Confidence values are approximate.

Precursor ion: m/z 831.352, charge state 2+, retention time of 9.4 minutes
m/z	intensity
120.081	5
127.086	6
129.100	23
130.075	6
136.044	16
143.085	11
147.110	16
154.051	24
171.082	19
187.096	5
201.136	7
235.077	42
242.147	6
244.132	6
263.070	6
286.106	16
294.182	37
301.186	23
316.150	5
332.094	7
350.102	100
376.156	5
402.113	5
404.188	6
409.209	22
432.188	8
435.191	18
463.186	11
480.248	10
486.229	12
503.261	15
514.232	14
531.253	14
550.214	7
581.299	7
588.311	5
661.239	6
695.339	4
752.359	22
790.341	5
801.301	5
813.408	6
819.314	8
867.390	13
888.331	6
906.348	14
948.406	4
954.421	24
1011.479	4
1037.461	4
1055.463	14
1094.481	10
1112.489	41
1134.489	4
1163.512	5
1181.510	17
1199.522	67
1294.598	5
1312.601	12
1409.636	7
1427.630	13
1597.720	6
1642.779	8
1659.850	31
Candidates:
* SM(+15.99)DLSGTSDGNTAN(+0.98)FK, probability 99%
PTMs: oxidation on M2 and deamidation on N14
Chemical formula: C66H104N18O30S
Calculated monoisotopic mass: 1660.6886 Da
Bonds covered: 14 of 15
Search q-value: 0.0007
Residues the ladder does not order: S1-M2
Ion assignments:
ion	m/z
b3	350.10
y12	1199.52
b2	235.08
y11	1112.49
y2	294.18
y9	954.42
y7	752.36
y3	409.21
a4	435.19
y12-H2O	1181.51
b3-CH4SO	286.11
y1	147.11
y10	1055.46
y14	1427.63
y8	867.39
y13	1312.60
b4	463.19
y4	480.25
y11-H2O	1094.48
b3-H2O	332.09
y5	581.30
y14-H2O	1409.64
b5	550.21
internal-M(+15.99)D	263.07
y13-H2O	1294.60
internal-DLS	316.15
imm(F)	120.08
internal-M(+15.99)DL	376.16
y10-H2O	1037.46
y6	695.34

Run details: The digestion used trypsin.